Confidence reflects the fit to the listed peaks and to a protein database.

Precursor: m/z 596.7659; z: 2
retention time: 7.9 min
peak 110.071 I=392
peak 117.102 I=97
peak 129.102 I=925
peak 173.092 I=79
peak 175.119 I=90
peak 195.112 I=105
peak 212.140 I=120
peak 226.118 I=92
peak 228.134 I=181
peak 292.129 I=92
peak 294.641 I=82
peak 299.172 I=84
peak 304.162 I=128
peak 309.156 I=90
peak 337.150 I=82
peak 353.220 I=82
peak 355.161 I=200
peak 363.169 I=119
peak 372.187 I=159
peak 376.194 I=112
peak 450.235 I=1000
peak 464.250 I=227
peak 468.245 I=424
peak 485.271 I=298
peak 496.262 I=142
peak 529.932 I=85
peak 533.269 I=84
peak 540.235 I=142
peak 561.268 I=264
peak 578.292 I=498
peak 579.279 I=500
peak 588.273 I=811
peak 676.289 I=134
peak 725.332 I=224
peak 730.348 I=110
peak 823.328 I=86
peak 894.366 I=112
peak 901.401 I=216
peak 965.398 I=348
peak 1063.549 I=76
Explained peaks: y1 175.119, y2 304.162, y6 676.289, y7 823.328, y8 894.366, y9 965.398, b2 228.134, b3 299.172, y9-CH4SO 901.401
Rank 1: VQAAM[Oxidation]AEGDER, 0.99
Molecular formula: C46H77N15O20S
Calculated monoisotopic mass: 1191.5190 Da
Precursor error: -1.5 ppm
Explained intensity: 15%
Bond coverage: 6 of 10
Protein match: ROK family protein (Amuc_0590, B2UPF0)
Neutral mass: 1191.517 Da
Residues the ladder does not order: V1-Q2, A6-D9

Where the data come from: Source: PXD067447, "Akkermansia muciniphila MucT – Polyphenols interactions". Taxon: Akkermansia muciniphila ATCC BAA-835. Sample details: strain: MucT (ATCC BAA-835); material: cells; medium: basal medium; treatment: vehicle control; time: 21 h. Digestion: trypsin. The measurements used Orbitrap Exploris 480 as the mass spectrometer and HCD for fragmentation.